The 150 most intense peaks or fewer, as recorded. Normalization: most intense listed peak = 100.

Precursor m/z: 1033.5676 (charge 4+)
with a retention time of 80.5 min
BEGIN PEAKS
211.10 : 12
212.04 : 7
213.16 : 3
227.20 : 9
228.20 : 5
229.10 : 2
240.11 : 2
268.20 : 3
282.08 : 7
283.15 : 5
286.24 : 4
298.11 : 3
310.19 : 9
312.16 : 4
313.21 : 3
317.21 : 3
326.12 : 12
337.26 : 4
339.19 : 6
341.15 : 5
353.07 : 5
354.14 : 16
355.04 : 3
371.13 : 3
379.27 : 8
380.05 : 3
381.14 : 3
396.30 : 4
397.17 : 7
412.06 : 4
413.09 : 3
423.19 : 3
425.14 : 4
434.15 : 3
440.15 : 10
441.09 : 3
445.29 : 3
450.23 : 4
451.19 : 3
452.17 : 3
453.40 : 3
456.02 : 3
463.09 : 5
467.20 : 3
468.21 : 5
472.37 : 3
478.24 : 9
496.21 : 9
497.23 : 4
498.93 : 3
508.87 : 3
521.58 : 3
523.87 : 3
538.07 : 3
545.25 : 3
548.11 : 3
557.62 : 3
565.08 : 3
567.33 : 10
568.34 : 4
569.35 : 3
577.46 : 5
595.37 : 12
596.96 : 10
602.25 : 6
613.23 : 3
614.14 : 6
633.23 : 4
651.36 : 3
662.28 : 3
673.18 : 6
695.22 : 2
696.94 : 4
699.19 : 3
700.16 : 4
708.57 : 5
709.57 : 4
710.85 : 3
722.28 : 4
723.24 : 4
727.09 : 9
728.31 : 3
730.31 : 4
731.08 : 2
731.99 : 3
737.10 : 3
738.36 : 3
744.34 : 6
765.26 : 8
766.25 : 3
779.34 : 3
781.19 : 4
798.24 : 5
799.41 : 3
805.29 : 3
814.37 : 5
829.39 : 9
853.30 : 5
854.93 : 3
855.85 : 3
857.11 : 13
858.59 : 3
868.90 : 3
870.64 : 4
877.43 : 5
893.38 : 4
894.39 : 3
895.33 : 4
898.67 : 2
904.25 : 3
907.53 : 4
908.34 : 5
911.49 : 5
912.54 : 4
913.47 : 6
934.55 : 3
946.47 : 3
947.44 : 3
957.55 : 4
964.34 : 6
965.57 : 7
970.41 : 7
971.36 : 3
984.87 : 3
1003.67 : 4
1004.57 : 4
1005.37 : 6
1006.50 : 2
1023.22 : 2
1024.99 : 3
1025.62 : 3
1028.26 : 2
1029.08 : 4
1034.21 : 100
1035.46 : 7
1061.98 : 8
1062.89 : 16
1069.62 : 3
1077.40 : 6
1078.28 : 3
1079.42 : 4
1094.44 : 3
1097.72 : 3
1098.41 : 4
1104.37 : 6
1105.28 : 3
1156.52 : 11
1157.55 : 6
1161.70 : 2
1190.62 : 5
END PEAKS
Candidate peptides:
1. GLDDADDRFVLPEVNPALAPLVSVVPLQLIAYYAALHR - 0.99
Chemical formula: C191H300N48O54
Calculated mass: 4130.2205 Da
Mass error: +5.0 ppm
Intensity explained: 13%
Backbone bonds with an ion: 13 of 37
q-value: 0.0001
From protein: Glutamine--fructose-6-phosphate aminotransferase [isomerizing] (glmS, P0CI73)
Taxon: Bacillus subtilis
Order not shown by the fragments: G1-D3, D4-V10, L11-L18, P20-Q28, H37-R38
Marked peaks: 312.16: y2; 425.14: y3; 496.21: y4; 567.33: y5; 730.31: y6; 893.38: y7; 964.34: y8; 1077.40: y9; 1190.62: y10; 1061.98: y19(2+); 708.57: y19(3+); 1097.72: y20(2+); 286.24: b3; 1104.37: b10; 478.24: y4-H2O; 497.23: y4 13C; 568.34: y5 13C; 894.39: y7 13C; 1078.28: y9 13C; 1105.28: b10 13C

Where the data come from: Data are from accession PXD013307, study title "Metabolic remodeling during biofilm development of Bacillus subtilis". Source species: Bacillus subtilis subsp. subtilis NCIB 3610 = ATCC 6051 = DSM 10. Sample details: strain: NCIB 3610; material: pellicle biofilm cells; time: 28 h. The digest was prepared with trypsin. Dissociation method: HCD. MS2 resolution: low (0.5 m/z tolerance).